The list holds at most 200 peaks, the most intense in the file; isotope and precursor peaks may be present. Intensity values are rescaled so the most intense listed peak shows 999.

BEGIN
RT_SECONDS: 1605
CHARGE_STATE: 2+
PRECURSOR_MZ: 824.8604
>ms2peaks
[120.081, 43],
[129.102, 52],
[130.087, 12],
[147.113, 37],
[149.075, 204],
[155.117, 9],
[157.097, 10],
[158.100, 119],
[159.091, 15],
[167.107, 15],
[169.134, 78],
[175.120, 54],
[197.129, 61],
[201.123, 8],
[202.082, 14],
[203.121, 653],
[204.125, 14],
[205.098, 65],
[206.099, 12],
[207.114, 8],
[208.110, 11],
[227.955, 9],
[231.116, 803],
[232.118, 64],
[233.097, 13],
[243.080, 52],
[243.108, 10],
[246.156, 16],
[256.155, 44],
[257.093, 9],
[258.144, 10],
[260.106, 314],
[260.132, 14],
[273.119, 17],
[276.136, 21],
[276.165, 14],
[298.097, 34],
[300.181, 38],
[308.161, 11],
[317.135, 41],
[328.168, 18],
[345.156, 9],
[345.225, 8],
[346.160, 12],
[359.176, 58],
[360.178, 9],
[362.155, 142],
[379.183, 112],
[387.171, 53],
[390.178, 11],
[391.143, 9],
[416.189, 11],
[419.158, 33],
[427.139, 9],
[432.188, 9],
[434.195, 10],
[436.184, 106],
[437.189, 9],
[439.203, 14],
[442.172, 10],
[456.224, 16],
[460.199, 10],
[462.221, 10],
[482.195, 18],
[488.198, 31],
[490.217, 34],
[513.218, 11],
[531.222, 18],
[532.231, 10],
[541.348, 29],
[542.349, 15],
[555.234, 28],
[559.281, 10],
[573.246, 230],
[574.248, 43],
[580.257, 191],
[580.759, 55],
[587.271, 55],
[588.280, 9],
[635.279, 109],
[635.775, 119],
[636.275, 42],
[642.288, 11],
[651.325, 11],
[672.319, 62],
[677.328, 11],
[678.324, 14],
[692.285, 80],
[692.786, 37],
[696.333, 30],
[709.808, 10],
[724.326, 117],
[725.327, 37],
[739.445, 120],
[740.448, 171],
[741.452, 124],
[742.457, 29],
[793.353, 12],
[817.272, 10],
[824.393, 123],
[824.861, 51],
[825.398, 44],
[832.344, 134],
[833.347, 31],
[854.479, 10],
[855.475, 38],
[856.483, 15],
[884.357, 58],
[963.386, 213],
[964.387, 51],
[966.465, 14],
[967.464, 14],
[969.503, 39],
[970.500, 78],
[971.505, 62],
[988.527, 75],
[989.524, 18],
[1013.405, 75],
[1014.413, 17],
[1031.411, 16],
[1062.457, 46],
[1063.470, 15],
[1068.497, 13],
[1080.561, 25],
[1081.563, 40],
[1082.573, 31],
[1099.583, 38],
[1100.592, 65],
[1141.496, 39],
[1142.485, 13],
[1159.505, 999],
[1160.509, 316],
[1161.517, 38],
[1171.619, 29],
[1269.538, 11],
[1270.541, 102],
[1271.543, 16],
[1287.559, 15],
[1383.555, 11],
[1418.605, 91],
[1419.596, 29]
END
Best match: MVMQPVMC(cam)VHC(cam)EK
Reliability: confident
Could also be: none close
Mods: carbamidomethylation on C8 and carbamidomethylation on C11; Theoretical neutral mass: 1647.7064 Da; Explained intensity: 67%; Backbone bonds with an ion: 10 of 12; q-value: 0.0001; From protein: Molybdopterin oxidoreductase, iron-sulfur binding subunit (MXAN_6079, Q1CZF9); Location: 877-889
Peak annotations:
147.11 → y1
436.18 → y3
573.25 → y4
672.32 → y5
832.34 → y6
963.39 → y7
482.20 → y7^2
1062.46 → y8
1159.51 → y9
580.26 → y9^2
1287.56 → y10
1418.61 → y11
709.81 → y11^2
231.12 → b2
362.16 → b3
490.22 → b4
587.27 → b5
129.10 → y1-H2O
130.09 → y1-NH3
258.14 → y2-H2O
419.16 → y3-NH3
555.23 → y4-H2O
1141.50 → y9-H2O
1142.49 → y9-NH3
1270.54 → y10-NH3
635.28 → y10-H2O^2
635.78 → y10-NH3^2
203.12 → a2
462.22 → a4
824.86 → precursor^2
169.13 → internal PV-CO
197.13 → internal PV
260.11 → internal MQ
298.10 → internal HC(cam)
328.17 → internal PVM
359.18 → internal VMQ
427.14 → internal HC(cam)E
456.22 → internal VMQP
488.20 → internal PVMC(cam)
724.33 → internal PVMC(cam)VH
204.13 → a2+i
232.12 → b2+i
360.18 → internal VMQ+i
437.19 → y3+i
574.25 → y4+i
580.76 → y9^2+i
588.28 → b5+i
636.28 → y10-NH3^2+i
725.33 → internal PVMC(cam)VH+i
833.35 → y6+i
964.39 → y7+i
1160.51 → y9+i
1161.52 → y9+2i
1271.54 → y10-NH3+i
1419.60 → y11+i

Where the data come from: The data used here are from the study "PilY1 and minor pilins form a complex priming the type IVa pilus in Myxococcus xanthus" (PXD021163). The sample was obtained from Myxococcus xanthus DK 1622. The sample: strain: DK1622 derivative. The proteins had been digested by trypsin. The spectra were recorded on Q Exactive.